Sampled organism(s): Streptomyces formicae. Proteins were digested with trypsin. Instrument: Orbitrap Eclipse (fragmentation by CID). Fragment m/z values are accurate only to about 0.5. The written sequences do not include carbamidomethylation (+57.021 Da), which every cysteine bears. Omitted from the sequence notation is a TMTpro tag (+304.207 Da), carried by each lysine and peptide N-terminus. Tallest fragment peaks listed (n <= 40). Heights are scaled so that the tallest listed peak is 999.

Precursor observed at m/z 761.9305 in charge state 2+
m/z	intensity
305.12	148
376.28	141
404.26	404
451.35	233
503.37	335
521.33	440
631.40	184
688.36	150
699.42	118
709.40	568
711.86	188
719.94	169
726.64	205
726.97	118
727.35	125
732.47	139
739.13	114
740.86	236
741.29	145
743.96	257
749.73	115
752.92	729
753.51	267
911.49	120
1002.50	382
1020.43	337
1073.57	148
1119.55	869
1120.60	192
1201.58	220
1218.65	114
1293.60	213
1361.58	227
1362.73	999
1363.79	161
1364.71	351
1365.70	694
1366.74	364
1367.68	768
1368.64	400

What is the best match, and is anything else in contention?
{"VVQELEAQFR": 0.99}

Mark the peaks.
1119.55 y9; 752.92 parent-H2O++; 521.33 y4; 404.26 b1; 1002.50 b6; 1020.43 y8; 503.37 b2; 1201.58 b8; 1120.60 y9 13C; 631.40 b3; 1073.57 b7; 305.12 y2-NH3; 376.28 a1; 732.47 a4

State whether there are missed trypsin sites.
No site was missed.

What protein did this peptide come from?
Pyruvate dehydrogenase E1 component (KY5_2168, A0A291Q6P7), residues 281 to 290.

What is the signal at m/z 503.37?
m/z 503.37 represents b2, namely the first 2 residues (VV), charge 1+.